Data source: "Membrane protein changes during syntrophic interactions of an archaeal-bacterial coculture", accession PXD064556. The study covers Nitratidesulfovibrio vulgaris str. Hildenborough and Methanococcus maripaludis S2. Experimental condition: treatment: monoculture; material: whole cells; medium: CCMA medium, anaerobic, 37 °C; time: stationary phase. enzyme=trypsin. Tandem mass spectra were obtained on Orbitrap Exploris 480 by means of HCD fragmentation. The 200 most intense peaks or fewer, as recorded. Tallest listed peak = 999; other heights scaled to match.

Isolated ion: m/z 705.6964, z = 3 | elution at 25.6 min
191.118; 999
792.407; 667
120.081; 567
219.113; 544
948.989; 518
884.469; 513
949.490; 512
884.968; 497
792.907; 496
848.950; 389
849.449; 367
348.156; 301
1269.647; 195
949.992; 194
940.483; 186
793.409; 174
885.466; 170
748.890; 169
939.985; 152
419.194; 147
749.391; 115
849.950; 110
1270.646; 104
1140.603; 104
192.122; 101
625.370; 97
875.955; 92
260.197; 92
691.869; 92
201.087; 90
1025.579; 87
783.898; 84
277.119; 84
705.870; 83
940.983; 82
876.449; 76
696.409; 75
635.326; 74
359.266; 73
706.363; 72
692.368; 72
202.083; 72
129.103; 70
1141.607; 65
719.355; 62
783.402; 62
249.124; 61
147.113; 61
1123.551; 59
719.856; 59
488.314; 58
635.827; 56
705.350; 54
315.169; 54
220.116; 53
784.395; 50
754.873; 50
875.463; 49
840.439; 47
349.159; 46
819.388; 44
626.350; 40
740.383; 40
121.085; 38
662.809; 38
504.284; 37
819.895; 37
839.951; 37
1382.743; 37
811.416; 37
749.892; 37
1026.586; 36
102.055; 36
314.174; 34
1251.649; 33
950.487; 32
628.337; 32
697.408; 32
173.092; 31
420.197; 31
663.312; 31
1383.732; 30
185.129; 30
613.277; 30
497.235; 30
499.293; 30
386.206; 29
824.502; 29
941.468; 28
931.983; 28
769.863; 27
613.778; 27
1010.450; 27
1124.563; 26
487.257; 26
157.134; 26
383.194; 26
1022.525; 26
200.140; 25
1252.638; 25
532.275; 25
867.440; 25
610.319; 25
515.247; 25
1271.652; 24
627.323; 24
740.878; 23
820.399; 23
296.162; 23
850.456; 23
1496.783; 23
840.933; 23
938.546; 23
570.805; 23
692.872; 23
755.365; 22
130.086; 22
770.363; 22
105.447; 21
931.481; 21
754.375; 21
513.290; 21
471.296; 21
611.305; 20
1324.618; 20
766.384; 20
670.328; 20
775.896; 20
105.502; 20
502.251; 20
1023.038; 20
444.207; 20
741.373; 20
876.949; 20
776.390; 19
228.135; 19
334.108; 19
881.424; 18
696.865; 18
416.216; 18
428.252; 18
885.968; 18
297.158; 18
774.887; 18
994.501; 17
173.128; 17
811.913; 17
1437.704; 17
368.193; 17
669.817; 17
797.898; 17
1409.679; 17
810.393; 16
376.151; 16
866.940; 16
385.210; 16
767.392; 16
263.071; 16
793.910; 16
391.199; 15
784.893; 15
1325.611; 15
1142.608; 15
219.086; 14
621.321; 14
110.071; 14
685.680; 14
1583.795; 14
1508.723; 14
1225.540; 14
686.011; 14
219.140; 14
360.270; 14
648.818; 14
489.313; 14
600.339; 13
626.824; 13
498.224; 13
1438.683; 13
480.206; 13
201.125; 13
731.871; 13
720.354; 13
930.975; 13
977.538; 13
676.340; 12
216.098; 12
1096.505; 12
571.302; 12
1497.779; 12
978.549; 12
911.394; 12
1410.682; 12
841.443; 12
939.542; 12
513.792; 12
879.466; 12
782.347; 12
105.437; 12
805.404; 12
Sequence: AFEALSNIEDSNKAHEVLK
Confidence: almost certain, 99%
Modifications: none
Formula: C92H147N25O32
Organism: Methanococcus maripaludis
Peak annotations: 191.118 a2; 792.407 y14++; 120.081 immonium F; 219.113 b2; 948.989 y17++; 884.469 y16++; 949.490 y17++ M+1; 884.968 y16++ M+1; 792.907 y14++ M+1; 848.950 y15++; 849.449 y15++ M+1; 348.156 b3; 1269.647 y11; 949.992 y17++ M+2; 940.483 y17-H2O++ M+1; 793.409 y14++ M+2; 885.466 y16++ M+2; 748.890 y13++; 939.985 y17-H2O++; 419.194 b4; 749.391 y13++ M+1; 849.950 y15++ M+2; 1270.646 y11 M+1; 1140.603 y10; 192.122 a2 M+1; 625.370 y5; 875.955 y16-NH3++; 260.197 y2; 691.869 y12++; 201.087 internal EA; 1025.579 y9; 783.898 y14-NH3++; 277.119 internal FE; 940.983 y17-H2O++ M+2; 876.449 y16-NH3++ M+1; 696.409 y6; 635.326 y11++; 359.266 y3; 692.368 y12++ M+1; 202.083 internal SN; 129.103 y1-H2O; 1141.607 y10 M+1; 783.402 y14-H2O++; 249.124 internal FE-CO; 147.113 y1; 488.314 y4; 635.827 y11++ M+1; 315.169 internal LSN; 220.116 b2 M+1; 784.395 y14-NH3++ M+1; 875.463 y16-H2O++; 840.439 y15-NH3++; 349.159 b3 M+1; 740.383 y13-NH3++; 121.085 immonium F M+1; 504.284 y9-H2O++; 839.951 y15-H2O++; 1382.743 y12; 749.892 y13++ M+2; 1026.586 y9 M+1; 102.055 immonium E; 314.174 internal EAL; 1251.649 y11-H2O; 950.487 y17++ M+3; 697.408 y6 M+1; 173.092 internal EA-CO; 420.197 b4 M+1; 185.129 internal AL; 386.206 internal ALSN; 824.502 y7; 157.134 internal AL-CO; 1022.525 y18++; 200.140 internal KA; 532.275 b5; 1271.652 y11 M+2; 740.878 y13-NH3++ M+1; 296.162 internal EAL-H2O; 850.456 y15++ M+3; 1496.783 y13; 840.933 y15-NH3++ M+1; 938.546 y8; 570.805 y10++; 692.872 y12++ M+2; 130.086 y1-NH3; 513.290 y9++; 444.207 internal SNIE; 741.373 y13-NH3++ M+2; 876.949 y16-NH3++ M+2; 228.135 internal NI; 428.252 internal LSNI; 885.968 y16++ M+3; 297.158 internal LSN-H2O; 173.128 internal LS-CO; 793.910 y14++ M+3; 391.199 a4; 784.893 y14-NH3++ M+2; 1142.608 y10 M+2; 110.071 immonium H; 1583.795 y14; 360.270 y3 M+1; 489.313 y4 M+1; 201.125 internal LS; 571.302 y10++ M+1; 1497.779 y13 M+1; 939.542 y8 M+1; 513.792 y9++ M+1